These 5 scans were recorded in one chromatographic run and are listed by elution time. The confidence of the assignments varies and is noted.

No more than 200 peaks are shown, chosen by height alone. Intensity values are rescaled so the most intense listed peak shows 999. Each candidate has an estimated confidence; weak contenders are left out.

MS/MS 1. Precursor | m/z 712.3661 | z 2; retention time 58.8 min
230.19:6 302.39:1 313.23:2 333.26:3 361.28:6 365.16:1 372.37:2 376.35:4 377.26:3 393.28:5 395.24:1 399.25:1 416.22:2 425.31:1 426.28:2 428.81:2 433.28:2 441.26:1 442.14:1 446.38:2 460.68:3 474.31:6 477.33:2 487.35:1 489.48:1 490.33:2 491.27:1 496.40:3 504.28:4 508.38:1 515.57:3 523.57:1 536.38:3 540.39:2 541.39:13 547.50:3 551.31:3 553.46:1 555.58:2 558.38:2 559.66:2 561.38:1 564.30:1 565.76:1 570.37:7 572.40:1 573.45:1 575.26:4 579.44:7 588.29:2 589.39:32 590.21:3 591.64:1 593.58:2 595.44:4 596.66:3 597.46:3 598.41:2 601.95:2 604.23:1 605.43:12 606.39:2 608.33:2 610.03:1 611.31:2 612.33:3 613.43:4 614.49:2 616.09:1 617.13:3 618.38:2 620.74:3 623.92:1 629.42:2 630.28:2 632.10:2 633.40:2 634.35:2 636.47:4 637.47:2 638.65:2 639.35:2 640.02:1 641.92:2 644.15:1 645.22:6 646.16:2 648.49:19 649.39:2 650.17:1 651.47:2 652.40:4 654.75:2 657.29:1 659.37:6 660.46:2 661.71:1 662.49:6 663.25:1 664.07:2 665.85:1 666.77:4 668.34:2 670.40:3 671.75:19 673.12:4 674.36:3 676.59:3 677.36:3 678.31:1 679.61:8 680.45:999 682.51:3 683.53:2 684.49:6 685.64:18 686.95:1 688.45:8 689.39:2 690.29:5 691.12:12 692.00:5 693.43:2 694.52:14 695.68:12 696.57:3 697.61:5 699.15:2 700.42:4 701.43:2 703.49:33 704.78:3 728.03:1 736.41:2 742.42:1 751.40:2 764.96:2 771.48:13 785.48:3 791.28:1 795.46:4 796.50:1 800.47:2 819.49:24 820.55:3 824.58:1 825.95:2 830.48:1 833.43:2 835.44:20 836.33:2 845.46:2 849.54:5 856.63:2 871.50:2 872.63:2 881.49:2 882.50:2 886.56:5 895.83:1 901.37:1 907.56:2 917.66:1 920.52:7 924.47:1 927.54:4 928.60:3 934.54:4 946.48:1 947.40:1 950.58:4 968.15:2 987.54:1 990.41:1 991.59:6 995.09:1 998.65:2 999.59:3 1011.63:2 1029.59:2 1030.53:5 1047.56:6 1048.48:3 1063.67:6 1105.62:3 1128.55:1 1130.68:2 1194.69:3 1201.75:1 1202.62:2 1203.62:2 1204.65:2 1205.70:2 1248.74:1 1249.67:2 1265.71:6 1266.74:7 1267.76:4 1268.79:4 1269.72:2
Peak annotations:
- y8+, 819.49
- precursor-H2O++, 703.49
- y8+ 13C, 820.55
Putative IDs: {"[+229.1629]-M[+15.9949]IDMLAANSGR": "less likely", "[+229.1629]-MIDM[+15.9949]LAANSGR": "less likely"}
The doubt is over which residue is modified.

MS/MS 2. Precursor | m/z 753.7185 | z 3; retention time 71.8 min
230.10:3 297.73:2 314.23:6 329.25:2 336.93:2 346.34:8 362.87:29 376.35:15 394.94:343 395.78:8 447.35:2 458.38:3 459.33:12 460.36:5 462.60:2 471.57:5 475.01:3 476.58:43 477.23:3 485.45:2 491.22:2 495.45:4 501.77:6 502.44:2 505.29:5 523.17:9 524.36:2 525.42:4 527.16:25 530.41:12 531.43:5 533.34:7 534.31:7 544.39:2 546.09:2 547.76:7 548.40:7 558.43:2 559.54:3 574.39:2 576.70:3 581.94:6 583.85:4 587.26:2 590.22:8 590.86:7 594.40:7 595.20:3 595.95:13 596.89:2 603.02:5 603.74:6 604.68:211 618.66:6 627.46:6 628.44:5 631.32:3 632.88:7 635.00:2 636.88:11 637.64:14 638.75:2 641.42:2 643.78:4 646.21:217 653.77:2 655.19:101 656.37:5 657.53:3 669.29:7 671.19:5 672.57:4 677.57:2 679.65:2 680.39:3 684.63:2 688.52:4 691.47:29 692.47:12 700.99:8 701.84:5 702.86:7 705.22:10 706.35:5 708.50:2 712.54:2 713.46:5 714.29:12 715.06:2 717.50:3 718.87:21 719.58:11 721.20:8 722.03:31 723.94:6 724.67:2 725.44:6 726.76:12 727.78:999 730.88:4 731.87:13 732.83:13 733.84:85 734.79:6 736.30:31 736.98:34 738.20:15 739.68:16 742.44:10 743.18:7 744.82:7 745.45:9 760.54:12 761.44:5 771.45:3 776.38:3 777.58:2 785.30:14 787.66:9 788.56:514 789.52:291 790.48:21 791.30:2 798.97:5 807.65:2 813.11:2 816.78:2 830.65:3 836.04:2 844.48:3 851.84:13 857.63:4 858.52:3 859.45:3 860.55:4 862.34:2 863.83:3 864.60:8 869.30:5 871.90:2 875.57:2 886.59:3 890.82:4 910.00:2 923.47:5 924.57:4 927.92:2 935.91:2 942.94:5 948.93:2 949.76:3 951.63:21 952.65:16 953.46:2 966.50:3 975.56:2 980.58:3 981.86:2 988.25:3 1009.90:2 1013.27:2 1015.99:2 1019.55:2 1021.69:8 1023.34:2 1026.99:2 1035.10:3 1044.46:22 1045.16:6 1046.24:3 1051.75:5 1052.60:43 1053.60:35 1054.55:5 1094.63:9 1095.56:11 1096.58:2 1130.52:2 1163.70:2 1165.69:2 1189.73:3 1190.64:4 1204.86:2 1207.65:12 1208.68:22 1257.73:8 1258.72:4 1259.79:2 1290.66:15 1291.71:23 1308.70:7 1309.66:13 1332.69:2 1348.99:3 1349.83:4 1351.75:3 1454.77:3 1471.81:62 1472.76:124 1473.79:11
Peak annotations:
- y4+, 691.47
- y5+, 788.56
- y5++, 394.94
- y6+, 951.63
- y6++, 476.58
- y7+, 1052.60
- b9++, 604.68
- b10++, 655.19
- b11+, 1471.81
- b11++, 736.30
- b10-NH3+, 1291.71
- b10-H2O++, 646.21
- b11-H2O++, 727.78
- y4+ 13C, 692.47
- y5+ 13C, 789.52
- y6+ 13C, 952.65
- y7+ 13C, 1053.60
Putative IDs: {"[+229.1629]-GQESEYGNITYPPAM[+15.9949]K[+229.1629]": "highly likely"}
Calculated mass: 2258.1295 Da
Share of listed intensity explained: 70%
Protein match: Tyrosine-protein phosphatase non-receptor type 6 (PTPN6, P29350)

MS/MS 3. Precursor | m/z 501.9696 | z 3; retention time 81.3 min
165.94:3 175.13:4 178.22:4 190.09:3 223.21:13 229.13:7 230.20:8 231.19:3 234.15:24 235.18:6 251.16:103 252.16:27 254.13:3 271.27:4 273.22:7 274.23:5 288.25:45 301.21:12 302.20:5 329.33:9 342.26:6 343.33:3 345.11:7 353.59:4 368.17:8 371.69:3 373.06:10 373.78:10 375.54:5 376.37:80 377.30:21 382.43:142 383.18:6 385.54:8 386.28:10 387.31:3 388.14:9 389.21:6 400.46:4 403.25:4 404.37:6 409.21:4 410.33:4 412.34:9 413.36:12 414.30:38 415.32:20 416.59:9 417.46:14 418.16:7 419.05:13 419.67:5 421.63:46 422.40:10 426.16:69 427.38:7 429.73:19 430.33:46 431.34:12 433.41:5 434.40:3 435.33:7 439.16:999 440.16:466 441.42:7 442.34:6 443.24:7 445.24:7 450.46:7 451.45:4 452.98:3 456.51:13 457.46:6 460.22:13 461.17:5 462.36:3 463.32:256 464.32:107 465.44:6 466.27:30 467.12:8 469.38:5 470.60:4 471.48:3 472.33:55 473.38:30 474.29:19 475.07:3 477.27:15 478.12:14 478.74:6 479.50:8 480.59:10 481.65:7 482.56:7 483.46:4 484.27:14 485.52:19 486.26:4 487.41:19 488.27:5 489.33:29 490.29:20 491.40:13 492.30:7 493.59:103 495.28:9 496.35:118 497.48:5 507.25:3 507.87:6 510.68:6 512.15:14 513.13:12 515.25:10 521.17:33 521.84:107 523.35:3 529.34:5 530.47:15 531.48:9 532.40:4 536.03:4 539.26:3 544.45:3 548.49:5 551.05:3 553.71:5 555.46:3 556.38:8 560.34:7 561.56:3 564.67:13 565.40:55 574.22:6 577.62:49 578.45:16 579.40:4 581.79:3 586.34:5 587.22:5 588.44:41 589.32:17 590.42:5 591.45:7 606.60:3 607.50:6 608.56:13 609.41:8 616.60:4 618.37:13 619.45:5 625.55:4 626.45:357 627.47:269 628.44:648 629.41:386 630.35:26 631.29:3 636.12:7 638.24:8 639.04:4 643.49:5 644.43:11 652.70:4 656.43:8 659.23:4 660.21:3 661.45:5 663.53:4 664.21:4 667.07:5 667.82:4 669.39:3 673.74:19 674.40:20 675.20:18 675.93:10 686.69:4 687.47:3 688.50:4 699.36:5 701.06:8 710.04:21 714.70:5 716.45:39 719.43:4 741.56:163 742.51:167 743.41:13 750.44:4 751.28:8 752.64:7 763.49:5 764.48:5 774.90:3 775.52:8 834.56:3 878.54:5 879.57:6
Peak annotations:
- y1+, 376.37
- y2+, 463.32
- y3+, 626.45
- y4++, 382.43
- y5++, 439.16
- y8++, 588.44
- b4+, 628.44
- b5+, 741.56
- a2+, 414.30
- y1+ 13C, 377.30
- y2+ 13C, 464.32
Putative IDs: {"[+229.1629]-VLADLHYSK[+229.1629]": "almost certain"}
Calculated mass: 1502.8863 Da
Share of listed intensity explained: 45%
Protein match: Erythroid differentiation-related factor 1 (EDRF1, Q3B7T1)

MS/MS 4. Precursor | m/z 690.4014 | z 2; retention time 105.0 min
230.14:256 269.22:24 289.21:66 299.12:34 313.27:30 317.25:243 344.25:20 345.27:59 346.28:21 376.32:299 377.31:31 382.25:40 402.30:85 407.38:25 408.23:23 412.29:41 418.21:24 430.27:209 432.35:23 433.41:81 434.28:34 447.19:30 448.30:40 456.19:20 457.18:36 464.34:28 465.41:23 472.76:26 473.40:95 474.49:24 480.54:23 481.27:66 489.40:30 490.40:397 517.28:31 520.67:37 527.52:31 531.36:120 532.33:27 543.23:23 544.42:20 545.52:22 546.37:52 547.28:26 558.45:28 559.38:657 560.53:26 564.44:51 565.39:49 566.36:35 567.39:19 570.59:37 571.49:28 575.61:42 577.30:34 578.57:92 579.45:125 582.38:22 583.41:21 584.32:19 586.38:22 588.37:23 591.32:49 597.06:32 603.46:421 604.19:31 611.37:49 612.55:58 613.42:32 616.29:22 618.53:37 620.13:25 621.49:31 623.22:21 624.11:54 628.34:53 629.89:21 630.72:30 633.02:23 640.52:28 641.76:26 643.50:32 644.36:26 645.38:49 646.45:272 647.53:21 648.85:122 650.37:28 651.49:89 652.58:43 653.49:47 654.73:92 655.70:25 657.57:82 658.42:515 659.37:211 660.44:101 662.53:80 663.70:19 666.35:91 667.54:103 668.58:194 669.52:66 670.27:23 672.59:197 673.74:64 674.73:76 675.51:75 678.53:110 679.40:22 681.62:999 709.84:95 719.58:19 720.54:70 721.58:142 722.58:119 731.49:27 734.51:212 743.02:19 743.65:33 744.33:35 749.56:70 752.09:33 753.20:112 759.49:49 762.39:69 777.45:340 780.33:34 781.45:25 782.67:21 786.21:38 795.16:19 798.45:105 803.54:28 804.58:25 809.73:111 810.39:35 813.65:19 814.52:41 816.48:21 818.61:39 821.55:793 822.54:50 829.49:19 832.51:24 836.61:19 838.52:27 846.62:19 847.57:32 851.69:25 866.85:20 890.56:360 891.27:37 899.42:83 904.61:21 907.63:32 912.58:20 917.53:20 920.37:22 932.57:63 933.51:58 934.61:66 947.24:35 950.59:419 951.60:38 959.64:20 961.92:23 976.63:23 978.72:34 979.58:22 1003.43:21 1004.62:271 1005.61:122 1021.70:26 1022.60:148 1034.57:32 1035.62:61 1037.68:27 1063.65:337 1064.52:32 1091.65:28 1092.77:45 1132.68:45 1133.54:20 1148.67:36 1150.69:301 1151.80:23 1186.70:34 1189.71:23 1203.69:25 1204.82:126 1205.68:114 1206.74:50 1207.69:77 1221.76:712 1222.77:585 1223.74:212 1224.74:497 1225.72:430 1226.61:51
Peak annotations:
- y1+, 376.32
- y2+, 490.40
- y3+, 603.46
- y4+, 734.51
- y5+, 821.55
- y6+, 950.59
- y7+, 1063.65
- b1+, 317.25
- b2+, 430.27
- b3+, 559.38
- b4+, 646.45
- b5+, 777.45
- b6+, 890.56
- b7+, 1004.62
- y2-NH3+, 473.40
- y5-H2O+, 803.54
- y6-H2O+, 932.57
- b2-H2O+, 412.29
- b5-H2O+, 759.49
- a3+, 531.36
- a2+ or y5-H2O++, 402.30
- precursor-H2O++, 681.62
- y1+ 13C, 377.31
- y2-NH3+ 13C, 474.49
- b3+ 13C, 560.53
- b4+ 13C, 647.53
- y5+ 13C, 822.54
- y6+ 13C, 951.60
- b7+ 13C, 1005.61
- y7+ 13C, 1064.52
Putative IDs: {"[+229.1629]-SLESMLNK[+229.1629]": "almost certain"}
Calculated mass: 1378.7896 Da
Share of listed intensity explained: 39%
Protein match: Protein TASOR (TASOR, Q9UK61)

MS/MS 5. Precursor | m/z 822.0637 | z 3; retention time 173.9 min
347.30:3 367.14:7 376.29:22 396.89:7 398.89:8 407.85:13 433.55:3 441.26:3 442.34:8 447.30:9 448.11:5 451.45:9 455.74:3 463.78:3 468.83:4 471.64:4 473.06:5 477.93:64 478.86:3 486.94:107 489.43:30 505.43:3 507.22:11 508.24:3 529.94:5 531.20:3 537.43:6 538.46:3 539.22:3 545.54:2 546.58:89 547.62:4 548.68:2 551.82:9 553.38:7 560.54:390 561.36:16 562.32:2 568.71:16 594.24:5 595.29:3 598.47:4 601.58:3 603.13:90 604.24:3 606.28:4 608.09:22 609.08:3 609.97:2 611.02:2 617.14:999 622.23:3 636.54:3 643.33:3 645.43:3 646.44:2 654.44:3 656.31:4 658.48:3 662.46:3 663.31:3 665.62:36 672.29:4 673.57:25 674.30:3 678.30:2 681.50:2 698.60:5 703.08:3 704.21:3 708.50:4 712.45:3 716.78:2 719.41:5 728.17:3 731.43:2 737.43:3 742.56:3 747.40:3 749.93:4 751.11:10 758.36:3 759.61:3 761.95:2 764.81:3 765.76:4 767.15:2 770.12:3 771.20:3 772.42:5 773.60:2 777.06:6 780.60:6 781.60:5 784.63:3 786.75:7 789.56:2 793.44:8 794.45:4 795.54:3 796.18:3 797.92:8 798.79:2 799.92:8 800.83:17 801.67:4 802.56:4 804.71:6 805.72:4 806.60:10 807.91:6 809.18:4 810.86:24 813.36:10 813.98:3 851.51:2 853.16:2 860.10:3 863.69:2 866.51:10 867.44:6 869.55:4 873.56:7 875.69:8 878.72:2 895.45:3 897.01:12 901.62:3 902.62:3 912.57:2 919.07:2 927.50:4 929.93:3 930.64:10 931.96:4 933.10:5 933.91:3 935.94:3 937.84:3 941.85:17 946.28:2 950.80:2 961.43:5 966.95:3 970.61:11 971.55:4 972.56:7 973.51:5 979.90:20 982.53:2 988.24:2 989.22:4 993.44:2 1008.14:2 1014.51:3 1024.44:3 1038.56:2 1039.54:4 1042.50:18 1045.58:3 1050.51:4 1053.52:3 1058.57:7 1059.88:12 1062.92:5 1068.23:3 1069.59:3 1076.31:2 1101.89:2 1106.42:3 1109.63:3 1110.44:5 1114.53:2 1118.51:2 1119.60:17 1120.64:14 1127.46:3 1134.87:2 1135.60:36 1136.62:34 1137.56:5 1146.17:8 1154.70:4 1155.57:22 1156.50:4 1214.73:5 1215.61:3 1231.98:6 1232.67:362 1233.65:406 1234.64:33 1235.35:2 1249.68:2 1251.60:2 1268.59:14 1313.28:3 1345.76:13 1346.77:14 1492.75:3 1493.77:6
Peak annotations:
- y10+, 1135.60
- y12++, 673.57
- b6++, 486.94
- b7++, 560.54
- b9++, 665.62
- y4-H2O+, 489.43
- y11++ or b8++, 617.14
- y11+ or b8+, 1232.67
Putative IDs: {"[+229.1629]-WHTC[+57.0215]SAFLPPGDFLVC[+57.0215]GDR": "highly likely"}
Calculated mass: 2463.1667 Da
Share of listed intensity explained: 54%
Protein match: tRNA (34-2'-O)-methyltransferase regulator WDR6 (WDR6, Q9NNW5)

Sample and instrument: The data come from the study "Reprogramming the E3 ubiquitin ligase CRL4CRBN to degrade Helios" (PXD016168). Organism(s): Homo sapiens. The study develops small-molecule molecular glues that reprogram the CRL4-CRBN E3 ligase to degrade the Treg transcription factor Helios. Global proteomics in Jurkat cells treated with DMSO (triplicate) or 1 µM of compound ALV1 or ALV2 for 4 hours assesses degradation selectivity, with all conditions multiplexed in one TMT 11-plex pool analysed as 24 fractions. Sample conditions: run type: fraction series; strain: Jurkat; material: cells; health: T-cell acute lymphoblastic leukemia cell line; time: 4 hours; tmt channels: vehicle (DMSO) x3, ALV1 1 µM, ALV2 1 µM; fraction: 16. Protease: trypsin. Recorded with CID fragmentation (instrument: Orbitrap Fusion Lumos). Low-resolution MS/MS; allow 0.5 m/z on fragment masses.